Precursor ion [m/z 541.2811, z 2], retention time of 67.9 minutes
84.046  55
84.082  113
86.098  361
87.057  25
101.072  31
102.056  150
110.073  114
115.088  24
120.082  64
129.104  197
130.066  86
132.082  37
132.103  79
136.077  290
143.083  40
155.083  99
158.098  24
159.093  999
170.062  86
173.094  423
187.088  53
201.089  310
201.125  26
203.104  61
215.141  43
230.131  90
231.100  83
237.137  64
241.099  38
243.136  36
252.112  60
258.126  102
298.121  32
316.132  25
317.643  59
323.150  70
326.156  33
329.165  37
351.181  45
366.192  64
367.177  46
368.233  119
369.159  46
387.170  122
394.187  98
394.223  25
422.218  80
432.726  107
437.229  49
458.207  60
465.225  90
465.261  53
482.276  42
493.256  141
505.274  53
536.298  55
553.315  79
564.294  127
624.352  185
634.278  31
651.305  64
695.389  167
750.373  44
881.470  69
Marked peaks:
y1 +L: 132.103
y3 +HV: 368.233
y4 +N: 482.276
y5 +A: 553.315
y6 +A: 624.352
y7 +A: 695.389
y8 +W: 881.470
b2 +AE: 201.089
b3 +W: 387.170
b4 +A: 458.207
y8-NH3++: 432.726
b3-H2O: 369.159
a2: 173.094
internal AA-CO: 115.088
internal AA: 143.083
internal WA-CO: 230.131
internal HV: 237.137
internal NH: 252.112
internal WA: 258.126
internal EW-H2O: 298.121
internal EW: 316.132
internal ANH: 323.150
internal WAA: 329.165
internal NHV: 351.181
internal AANH: 394.187
internal ANHV: 422.218
imm. E-H2O: 84.046
imm. L/I: 86.098
imm. N: 87.057
imm. E: 102.056
imm. H: 110.073
imm. W: 159.093
Putative peptide: AEWAAANHVL - near certain
Calculated mass: 1080.5352 Da | Explained intensity: 65% | Backbone bonds with an ion: 7 of 9 | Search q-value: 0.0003 | Observed mass: 1080.548 Da

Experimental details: The sample originates from Homo sapiens. Sample details: strain: HAP1; material: cultured cells; extract: HLA class I immunopeptides (W6/32 immunoprecipitation). The analysis was done without digesting the sample with a protease. Acquired on Q Exactive HF with HCD.